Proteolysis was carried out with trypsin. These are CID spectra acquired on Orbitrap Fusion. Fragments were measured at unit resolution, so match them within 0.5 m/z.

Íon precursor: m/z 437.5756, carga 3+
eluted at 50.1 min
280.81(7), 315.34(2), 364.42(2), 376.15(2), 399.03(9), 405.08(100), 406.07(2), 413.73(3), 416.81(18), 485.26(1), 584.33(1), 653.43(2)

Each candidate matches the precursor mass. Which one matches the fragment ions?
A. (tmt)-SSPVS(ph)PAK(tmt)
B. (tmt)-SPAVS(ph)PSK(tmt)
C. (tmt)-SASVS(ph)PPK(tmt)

Option B. Series b and y, matched ions: 2 for A, 6 for B and 1 for C.

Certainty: near certain, 98%
Fragment assignments: 280.81 y3^2; 364.42 y4^2; 405.08 precursor-H3PO4^3; 413.73 y5^2; 485.26 b3; 584.33 b4; 653.43 b5-H3PO4